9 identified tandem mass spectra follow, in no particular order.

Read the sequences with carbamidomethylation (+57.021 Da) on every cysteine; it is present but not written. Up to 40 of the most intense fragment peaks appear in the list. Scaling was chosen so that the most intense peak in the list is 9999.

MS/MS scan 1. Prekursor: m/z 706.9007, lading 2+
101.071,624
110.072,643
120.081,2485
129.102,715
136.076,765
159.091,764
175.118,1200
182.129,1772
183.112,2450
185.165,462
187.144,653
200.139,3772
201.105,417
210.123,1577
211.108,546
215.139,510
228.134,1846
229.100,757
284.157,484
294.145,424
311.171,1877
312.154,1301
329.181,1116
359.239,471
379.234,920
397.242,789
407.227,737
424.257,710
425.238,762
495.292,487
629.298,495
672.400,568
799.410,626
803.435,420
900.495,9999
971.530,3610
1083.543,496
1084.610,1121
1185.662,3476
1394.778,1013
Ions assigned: y1+ at 175.118, y3+ at 359.239, y6+ at 672.400, y7+ at 803.435, y8+ at 900.495, y9+ at 971.530, y10+ at 1084.610, y11+ at 1185.662, b2+ at 228.134, b3+ at 329.181, b2-H2O+ at 210.123, b2-NH3+ at 211.108, b3-H2O+ at 311.171, b3-NH3+ at 312.154, b4-H2O+ at 424.257, b4-NH3+ at 425.238, b5-H2O+ at 495.292, a1+ at 101.071, a2+ at 200.139, TI-CO internal at 187.144, PM-CO internal at 201.105, TI internal at 215.139, PM internal at 229.100
Match: QVTIAPMLAEALR
Posterior probability: 99%
Residues whose order the peaks leave open: Q1-V2, L8-E10, A11-L12

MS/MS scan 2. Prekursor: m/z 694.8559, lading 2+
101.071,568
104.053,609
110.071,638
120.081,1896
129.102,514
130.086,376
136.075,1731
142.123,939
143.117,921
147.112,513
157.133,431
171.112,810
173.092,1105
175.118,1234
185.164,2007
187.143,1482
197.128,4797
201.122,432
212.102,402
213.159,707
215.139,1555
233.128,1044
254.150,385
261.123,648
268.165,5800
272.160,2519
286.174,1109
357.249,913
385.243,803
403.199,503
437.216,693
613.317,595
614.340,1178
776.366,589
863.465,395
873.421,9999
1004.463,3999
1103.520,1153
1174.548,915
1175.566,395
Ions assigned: y1+ at 175.118, y5+ at 613.317, y6+ at 776.366, y7+ at 873.421, y7++ at 437.216, y8+ at 1004.463, y9+ at 1103.520, b2+ at 215.139, b3+ at 286.174, b4+ at 385.243, b2-H2O+ at 197.128, b3-H2O+ at 268.165, a2+ at 187.143, a4+ at 357.249, AV-CO internal at 143.117, AV internal at 171.112, TA internal at 173.092, PY-CO internal at 233.128, TAV-H2O internal at 254.150, PY internal at 261.123, TAV internal at 272.160, TAVM internal at 403.199, immonium M at 104.053, immonium F at 120.081, immonium Y at 136.075
Match: ITAVMPYFGYAR
Posterior probability: 99%
Residues whose order the peaks leave open: I1-T2, F8-A11

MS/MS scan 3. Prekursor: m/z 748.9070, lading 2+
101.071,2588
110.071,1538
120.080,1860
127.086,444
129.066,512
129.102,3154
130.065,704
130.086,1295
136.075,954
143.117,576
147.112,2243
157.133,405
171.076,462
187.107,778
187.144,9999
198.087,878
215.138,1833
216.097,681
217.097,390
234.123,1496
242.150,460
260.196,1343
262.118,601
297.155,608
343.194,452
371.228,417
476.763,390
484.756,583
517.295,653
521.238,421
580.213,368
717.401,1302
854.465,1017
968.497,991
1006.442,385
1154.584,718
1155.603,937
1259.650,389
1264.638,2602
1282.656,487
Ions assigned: y1+ at 147.112, y2+ at 260.196, y4+ at 517.295, y6+ at 717.401, y7+ at 854.465, y8+ at 968.497, y8++ at 484.756, y10+ at 1154.584, y11+ at 1282.656, b2+ at 215.138, b3+ at 343.194, y1-H2O+ at 129.102, y1-NH3+ at 130.086, y3-NH3+ at 371.228, y11-H2O+ at 1264.638, a2+ at 187.144, SV internal at 187.107, QS-H2O internal at 198.087, QS internal at 216.097, IQ internal at 242.150, immonium Q at 101.071, immonium H at 110.071
Match: TIQSVNHSIEQLK
Posterior probability: 99%
Residues whose order the peaks leave open: T1-I2, S4-V5, S8-I9, E10-Q11

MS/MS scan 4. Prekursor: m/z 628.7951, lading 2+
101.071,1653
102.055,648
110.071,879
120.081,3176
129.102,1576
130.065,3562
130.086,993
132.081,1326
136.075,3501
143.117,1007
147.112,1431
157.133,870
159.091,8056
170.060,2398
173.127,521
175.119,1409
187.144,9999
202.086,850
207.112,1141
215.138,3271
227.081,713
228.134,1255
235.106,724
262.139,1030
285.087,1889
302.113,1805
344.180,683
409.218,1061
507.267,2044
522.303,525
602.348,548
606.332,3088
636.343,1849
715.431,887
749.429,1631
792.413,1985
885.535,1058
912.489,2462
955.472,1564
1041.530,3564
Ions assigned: y1+ at 175.119, y4+ at 507.267, y5+ at 606.332, y6+ at 792.413, y7+ at 955.472, b2+ at 302.113, immonium F at 120.081, immonium Y at 136.075, immonium W at 159.091
Match: WDYWVFNAR
Posterior probability: 99%
Residues whose order the peaks leave open: W1-D2, F6-A8

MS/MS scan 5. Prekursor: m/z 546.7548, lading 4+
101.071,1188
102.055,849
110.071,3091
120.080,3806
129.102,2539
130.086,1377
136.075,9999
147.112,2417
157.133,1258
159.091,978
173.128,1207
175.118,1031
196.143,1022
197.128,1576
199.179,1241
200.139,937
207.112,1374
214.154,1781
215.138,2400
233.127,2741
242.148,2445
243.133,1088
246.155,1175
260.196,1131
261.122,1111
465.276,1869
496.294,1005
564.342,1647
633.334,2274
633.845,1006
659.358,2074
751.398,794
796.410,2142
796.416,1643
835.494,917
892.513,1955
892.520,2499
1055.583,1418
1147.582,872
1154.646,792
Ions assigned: y1+ at 175.118, y2+ at 246.155, y4+ at 496.294, y5+ at 659.358, y6+ at 796.416, b2+ at 243.133, a2+ at 215.138, immonium E at 102.055, immonium H at 110.071, immonium F at 120.080, immonium Y at 136.075
Match: IEPYYDCSNFVHYIHAR
Posterior probability: 90%
Residues whose order the peaks leave open: I1-E2, P3-V11, I14-H15

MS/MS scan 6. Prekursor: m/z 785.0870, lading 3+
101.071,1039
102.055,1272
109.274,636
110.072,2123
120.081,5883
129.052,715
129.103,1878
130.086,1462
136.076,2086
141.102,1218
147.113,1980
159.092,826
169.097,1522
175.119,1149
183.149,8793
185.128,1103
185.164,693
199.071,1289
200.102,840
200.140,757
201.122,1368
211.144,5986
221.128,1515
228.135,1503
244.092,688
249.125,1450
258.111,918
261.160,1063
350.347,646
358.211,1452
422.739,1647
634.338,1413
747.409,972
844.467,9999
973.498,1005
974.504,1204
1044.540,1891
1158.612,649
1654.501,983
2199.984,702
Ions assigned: y1+ at 175.119, y5+ at 634.338, y6+ at 747.409, y7+ at 844.467, y7++ at 422.739, y8+ at 973.498, y9+ at 1044.540, b2+ at 228.135, a2+ at 200.140, immonium Q at 101.071, immonium E at 102.055, y8+ 13C at 974.504
Match: LNEDLALAQEVLAEPIQTVMR
Posterior probability: 90%
Residues whose order the peaks leave open: L1-N2, E3-L12, Q17-M20

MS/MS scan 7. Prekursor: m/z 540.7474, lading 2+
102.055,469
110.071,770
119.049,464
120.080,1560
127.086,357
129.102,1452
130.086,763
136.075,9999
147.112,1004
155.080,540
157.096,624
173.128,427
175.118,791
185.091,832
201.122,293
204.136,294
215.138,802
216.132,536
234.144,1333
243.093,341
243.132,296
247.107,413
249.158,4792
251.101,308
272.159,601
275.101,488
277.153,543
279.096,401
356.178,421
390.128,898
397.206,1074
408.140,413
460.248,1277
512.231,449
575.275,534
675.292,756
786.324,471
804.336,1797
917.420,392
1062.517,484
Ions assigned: y1+ at 147.112, y2+ at 234.144, y3+ at 397.206, y4+ at 512.231, y5+ at 675.292, y6+ at 804.336, y7+ at 917.420, b2+ at 277.153, y1-H2O+ at 129.102, y1-NH3+ at 130.086, y2-H2O+ at 216.132, y6-H2O+ at 786.324, a2+ at 249.158, IE-CO internal at 215.138, IE internal at 243.132, YS internal at 251.101, YD internal at 279.096, EYD-H2O internal at 390.128, EYD internal at 408.140, immonium E at 102.055, immonium Y at 136.075
Match: YIEYDYSK
Posterior probability: 99%
Residues whose order the peaks leave open: none

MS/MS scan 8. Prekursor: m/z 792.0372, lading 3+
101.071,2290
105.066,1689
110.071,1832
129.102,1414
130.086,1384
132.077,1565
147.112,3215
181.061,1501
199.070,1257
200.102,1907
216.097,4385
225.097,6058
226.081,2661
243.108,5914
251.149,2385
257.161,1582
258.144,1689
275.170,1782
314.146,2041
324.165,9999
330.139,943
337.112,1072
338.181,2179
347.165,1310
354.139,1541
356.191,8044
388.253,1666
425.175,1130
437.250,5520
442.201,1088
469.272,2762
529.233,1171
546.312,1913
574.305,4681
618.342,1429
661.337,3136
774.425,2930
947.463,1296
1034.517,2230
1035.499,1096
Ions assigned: y1+ at 147.112, y2+ at 275.170, y3+ at 388.253, y5+ at 618.342, b2+ at 216.097, b3+ at 330.139, b5+ at 529.233, y1-H2O+ at 129.102, y1-NH3+ at 130.086, y2-H2O+ at 257.161, y2-NH3+ at 258.144, b2-NH3+ at 199.070, NQA internal at 314.146, QNQA internal at 442.201, immonium Q at 101.071
Match: SQNQAQNQAQNQSSNQTEIQK
Posterior probability: 90%
Residues whose order the peaks leave open: S1-Q2, Q4-A5, Q6-Q16, T17-E18

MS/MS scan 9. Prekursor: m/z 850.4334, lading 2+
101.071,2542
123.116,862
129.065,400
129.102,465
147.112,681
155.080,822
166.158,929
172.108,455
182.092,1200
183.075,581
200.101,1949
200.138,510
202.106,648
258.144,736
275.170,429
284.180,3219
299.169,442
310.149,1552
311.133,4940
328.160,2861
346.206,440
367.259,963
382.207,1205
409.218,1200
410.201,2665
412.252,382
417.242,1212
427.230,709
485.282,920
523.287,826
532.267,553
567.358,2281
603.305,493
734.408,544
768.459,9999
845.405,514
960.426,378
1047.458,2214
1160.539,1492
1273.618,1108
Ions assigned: y1+ at 147.112, y2+ at 275.170, y3+ at 346.206, y4+ at 417.242, y5+ at 532.267, y6+ at 603.305, y8+ at 845.405, y9+ at 960.426, y10+ at 1047.458, y11+ at 1160.539, y12+ at 1273.618, b2+ at 200.101, b3+ at 328.160, b4+ at 427.230, y1-H2O+ at 129.102, y2-NH3+ at 258.144, b2-H2O+ at 182.092, b2-NH3+ at 183.075, b3-H2O+ at 310.149, b3-NH3+ at 311.133, b4-H2O+ at 409.218, b4-NH3+ at 410.201, b5-NH3+ at 523.287, a1+ at 101.071, a2+ at 172.108, AQV internal at 299.169, AQVL internal at 412.252
Match: QAQVLLSDNQADAAQK
Posterior probability: 99%
Residues whose order the peaks leave open: Q1-A2, N9-Q10

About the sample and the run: The proteins underwent trypsin digestion. For these measurements the instrument was Q Exactive. The peak lists were processed by MaxQuant, which moves fragments of known charge to their 1+ m/z.